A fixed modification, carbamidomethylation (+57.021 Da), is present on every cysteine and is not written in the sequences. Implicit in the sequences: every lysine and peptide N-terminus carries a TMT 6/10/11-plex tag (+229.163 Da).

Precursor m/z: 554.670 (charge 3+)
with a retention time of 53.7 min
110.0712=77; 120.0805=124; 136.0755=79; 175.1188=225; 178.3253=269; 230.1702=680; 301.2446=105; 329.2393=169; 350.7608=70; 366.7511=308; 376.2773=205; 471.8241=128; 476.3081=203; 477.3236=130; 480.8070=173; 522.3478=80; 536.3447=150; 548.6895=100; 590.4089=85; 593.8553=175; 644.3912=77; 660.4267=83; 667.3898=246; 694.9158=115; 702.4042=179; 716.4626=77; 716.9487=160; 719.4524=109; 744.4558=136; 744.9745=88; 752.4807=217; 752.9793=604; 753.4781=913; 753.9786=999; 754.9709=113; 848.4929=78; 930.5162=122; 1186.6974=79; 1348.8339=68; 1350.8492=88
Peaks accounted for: 120.0805 F immonium, 175.1188 y1, 230.1702 whole tag, 301.2446 a1, 329.2393 b1, 366.7511 y4(2+), 476.3081 b2, 480.8070 y6(2+), 593.8553 y8(2+), 644.3912 b7(2+), 667.3898 y9(2+), 694.9158 b8(2+), 702.4042 b4, 744.4558 b9(2+), 930.5162 b6, 1186.6974 y8
Possible sequences:
  VFPEIDKTVR [99%]
Modified residues: only the fixed ones
Elemental formula: C71[13C]8H130N16[15N]2O20
Cleavages seen: 7 of 9
Source protein: tRNA-dihydrouridine(16/17) synthase [NAD(P)(+)]-like (DUS1L, Q6P1R4)

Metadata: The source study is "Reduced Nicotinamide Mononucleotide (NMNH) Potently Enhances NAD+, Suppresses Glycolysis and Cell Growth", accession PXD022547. Taxonomy: Homo sapiens. Sample conditions: material: cultured cells. The peptides come from proteins digested with trypsin. Fragment spectra were generated by HCD and measured on Orbitrap Fusion Lumos.